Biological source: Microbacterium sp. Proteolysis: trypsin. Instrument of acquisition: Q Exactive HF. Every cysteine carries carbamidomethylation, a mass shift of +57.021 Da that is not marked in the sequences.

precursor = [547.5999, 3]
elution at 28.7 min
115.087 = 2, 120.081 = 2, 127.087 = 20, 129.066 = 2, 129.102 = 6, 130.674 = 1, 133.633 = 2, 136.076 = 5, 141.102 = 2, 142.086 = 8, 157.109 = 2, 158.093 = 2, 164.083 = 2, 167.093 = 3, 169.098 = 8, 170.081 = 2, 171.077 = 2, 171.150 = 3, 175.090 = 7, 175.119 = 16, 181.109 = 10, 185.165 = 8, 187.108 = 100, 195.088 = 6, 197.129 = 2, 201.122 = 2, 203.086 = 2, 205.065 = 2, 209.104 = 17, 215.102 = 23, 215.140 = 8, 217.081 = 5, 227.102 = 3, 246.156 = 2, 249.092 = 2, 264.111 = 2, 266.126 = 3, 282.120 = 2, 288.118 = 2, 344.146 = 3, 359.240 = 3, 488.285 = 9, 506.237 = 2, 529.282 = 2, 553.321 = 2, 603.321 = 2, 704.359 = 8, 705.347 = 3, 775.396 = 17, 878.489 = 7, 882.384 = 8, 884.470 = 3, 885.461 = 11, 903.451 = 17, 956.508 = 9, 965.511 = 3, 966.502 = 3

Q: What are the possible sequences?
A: DVELSGHQATDEIAR (very high)

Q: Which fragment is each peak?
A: 157.109 (y1-H2O), 158.093 (y1-NH3), 167.093 (internal GH-CO), 175.119 (y1), 187.108 (a2), 195.088 (internal GH), 201.122 (internal LS), 215.102 (b2), 217.081 (internal TD), 246.156 (y2), 264.111 (internal SGH-H2O), 266.126 (internal HQ), 282.120 (internal SGH), 288.118 (internal ATD), 344.146 (b3), 359.240 (y3), 488.285 (y4), 704.359 (y6), 705.347 (y13-NH3++), 775.396 (y7), 903.451 (y8)

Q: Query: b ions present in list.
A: b2 and b3.

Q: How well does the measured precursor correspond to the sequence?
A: Error in ppm: -1.4 (calculated m/z 547.6007).

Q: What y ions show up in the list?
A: y1, y2, y3, y4, y6, y7 and y8.

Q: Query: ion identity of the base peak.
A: Peak at m/z 187.108, assigned a2: the first 2 residues (DV), charge 1+, minus CO.